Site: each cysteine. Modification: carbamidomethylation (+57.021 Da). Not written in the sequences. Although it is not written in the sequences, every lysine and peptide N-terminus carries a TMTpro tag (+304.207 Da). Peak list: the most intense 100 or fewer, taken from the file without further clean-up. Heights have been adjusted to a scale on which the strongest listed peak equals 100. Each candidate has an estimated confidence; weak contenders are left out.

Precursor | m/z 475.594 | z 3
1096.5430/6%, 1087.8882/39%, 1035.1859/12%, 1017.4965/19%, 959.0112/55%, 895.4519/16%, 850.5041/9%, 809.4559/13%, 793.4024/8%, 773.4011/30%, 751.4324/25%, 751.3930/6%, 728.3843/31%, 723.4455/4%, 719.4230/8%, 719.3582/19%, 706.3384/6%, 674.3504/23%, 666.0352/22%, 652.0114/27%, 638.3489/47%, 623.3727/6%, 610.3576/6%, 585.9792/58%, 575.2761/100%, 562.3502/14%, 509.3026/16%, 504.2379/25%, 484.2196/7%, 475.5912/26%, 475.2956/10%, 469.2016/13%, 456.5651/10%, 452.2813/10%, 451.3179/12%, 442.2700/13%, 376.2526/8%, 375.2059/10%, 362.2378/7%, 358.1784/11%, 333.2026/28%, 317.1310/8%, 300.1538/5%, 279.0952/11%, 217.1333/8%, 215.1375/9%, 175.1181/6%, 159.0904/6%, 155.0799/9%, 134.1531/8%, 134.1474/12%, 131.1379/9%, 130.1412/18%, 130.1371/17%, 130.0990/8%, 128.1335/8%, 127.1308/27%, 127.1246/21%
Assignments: 127.1246 tag reporter | 127.1308 tag reporter | 128.1335 tag reporter | 130.1371 tag reporter | 130.1412 tag reporter | 131.1379 tag reporter | 134.1474 tag reporter | 134.1531 tag reporter | 175.1181 y1 | 300.1538 int. GEL | 358.1784 y3-NH3 | 375.2059 y3 | 452.2813 b1 | 475.5912 precursor^3 | 504.2379 y4 | 509.3026 b2 | 575.2761 y5 | 610.3576 a3 | 638.3489 b3 | 674.3504 y6 | 751.4324 b4 | 850.5041 b5
Peptide call: FGELVAEEAR
Confidence in the match: high, 99%
Chemical formula: C57[13C]7H102N14[15N]2O20 | Theoretical neutral mass: 1423.7632 Da | Bond coverage: 8 of 9 | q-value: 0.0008 | From protein: ATP-binding cassette sub-family D member 1 (ABCD1, P33897) | Protein positions: 265-274 | Order not shown by the fragments: E8-A9

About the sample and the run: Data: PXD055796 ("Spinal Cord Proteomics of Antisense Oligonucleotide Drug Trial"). This sample is of Homo sapiens origin. Post-mortem spinal cord tissue from C9orf72 ALS patients treated with the antisense oligonucleotide BIIB078, untreated C9orf72 ALS cases and controls was profiled by global proteomics to assess target engagement and proteome changes. Samples were TMT-multiplexed in two batches, each fractionated offline by high-pH reversed-phase chromatography. Experimental condition: run type: fraction series; material: spinal cord tissue; extract: high-pH reversed-phase peptide fraction; fraction: 58. The proteins underwent trypsin digestion. The instrument was Orbitrap Astral, and the fragmentation method was HCD.